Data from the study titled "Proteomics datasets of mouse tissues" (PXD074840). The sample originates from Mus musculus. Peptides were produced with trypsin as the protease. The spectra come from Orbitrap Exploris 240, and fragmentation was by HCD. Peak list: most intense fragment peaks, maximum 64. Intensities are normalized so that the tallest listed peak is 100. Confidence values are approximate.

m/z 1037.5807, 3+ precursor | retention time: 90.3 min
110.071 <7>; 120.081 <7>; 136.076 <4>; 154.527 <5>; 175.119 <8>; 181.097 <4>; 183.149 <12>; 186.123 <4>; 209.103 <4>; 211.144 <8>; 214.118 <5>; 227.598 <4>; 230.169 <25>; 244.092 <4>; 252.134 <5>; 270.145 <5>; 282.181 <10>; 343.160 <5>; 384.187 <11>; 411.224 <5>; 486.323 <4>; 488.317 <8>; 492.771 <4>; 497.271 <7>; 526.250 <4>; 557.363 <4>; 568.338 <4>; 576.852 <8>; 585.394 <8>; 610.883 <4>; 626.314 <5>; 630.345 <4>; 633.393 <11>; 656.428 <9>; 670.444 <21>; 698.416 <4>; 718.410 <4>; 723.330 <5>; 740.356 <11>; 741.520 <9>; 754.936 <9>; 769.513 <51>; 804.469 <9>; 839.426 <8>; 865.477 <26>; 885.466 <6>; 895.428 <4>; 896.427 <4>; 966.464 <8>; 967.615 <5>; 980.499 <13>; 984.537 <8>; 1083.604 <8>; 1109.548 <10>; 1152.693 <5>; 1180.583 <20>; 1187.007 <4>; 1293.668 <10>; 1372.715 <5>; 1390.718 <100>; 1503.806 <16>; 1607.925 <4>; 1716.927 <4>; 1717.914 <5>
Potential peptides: {"LAQK(+229.16)VPTANLENVLPLAEDFTEILSR": "firm, 99%"}
Molecular formula: C137[13C]4H233N34[15N]O43
Error: -0.8 ppm
Matched intensity: 82%
Assignments: 1390.72 y12 | 769.51 b5 | 865.48 y7 | 230.17 whole tag | 670.44 b4 | 1180.58 y10 | 1503.81 y13 | 980.50 y8 | 183.15 int LP-CO | 633.39 b10 2+ | 384.19 int PTAN | 282.18 int PLA | 1109.55 y9 | 1293.67 y11 | 656.43 int AQK(+229.16)V | 754.94 b12 2+ | 804.47 b13 2+ | 741.52 a5 | 576.85 b9 2+ | 585.39 int QK(+229.16)V | 211.14 int LP | 175.12 y1 | 488.32 y4 | 120.08 F immonium | 497.27 int PTANL | 1372.72 y12-H2O | 626.31 int PTANLE | 967.62 b7 | 1152.69 b9 | 411.22 int PLAE | 252.13 int PTA-H2O | 343.16 int ENV | 214.12 int NV | 270.15 int PTA | 526.25 int PLAED | 718.41 y6 | 244.09 int EN | 186.12 int NV-CO | 1607.93 b13 | 557.36 int AQK(+229.16) | 568.34 b9-NH3 2+ | 486.32 int QK(+229.16) | 1716.93 y15